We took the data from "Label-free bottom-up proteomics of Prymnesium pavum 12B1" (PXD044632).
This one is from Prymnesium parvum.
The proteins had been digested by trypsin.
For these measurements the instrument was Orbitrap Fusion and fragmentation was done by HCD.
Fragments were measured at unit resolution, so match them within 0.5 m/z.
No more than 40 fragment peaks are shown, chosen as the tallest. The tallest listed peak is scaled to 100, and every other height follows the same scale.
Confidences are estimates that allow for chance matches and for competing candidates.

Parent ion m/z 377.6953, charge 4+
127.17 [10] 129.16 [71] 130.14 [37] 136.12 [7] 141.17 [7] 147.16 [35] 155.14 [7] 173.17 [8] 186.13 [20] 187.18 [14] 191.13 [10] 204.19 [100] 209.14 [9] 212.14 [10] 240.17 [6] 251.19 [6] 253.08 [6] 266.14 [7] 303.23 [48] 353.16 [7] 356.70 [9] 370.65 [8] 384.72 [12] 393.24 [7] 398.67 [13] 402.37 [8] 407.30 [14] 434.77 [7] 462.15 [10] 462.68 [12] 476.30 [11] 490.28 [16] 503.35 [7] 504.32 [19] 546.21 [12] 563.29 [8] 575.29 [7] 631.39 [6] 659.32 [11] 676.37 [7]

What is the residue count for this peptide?
It contains 15 residues.

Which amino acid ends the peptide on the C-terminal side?
Lysine (K).

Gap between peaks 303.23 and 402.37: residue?
They sit 99.14 apart, and that matches valine (V) (residue mass 99.07).

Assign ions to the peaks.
[(129.16, "y1-H2O"), (147.16, "y1"), (186.13, "y2-H2O"), (191.13, "a2"), (204.19, "y2"), (303.23, "y3"), (370.65, "b7²⁺"), (384.72, "y8²⁺"), (402.37, "y4"), (462.15, "a5"), (490.28, "b5"), (631.39, "y7")]

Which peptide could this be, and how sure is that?
M[+15.9949]AGVDHIHAGTVVGK
How sure: 0.99

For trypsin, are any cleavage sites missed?
No missed sites.

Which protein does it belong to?
Ribulose bisphosphate carboxylase large chain (rbcL, Q9GFX2), residues 294 to 308.

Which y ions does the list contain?
y1, y2, y3, y4, y7 and y8.

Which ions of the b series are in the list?
b5 and b7.